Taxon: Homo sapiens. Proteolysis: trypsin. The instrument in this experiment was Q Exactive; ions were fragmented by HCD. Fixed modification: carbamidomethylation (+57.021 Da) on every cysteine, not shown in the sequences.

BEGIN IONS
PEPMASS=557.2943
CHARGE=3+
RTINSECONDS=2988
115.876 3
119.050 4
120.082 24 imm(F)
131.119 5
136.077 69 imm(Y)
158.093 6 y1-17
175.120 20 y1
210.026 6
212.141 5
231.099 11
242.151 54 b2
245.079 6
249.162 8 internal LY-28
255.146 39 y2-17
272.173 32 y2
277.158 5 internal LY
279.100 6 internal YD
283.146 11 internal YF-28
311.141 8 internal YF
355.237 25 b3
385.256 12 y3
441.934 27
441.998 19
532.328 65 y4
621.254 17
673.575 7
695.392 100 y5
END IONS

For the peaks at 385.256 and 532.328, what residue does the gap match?
With a residue mass of 147.068, phenylalanine (F) matches the gap of 147.072.

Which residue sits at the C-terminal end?
R, arginine.

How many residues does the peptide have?
13 amino acid residues.

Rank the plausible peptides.
1) IQLYDNDIYFIPR (confidence 99%)

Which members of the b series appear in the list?
b2 and b3.

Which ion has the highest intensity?
The ion observed at m/z 695.392 is y5. It represents the last 5 residues (YFIPR), charge 1+.

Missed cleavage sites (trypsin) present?
Missed sites: 0.

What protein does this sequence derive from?
Lysine-specific demethylase RSBN1L (RSBN1L, Q6PCB5), residues 657 to 669.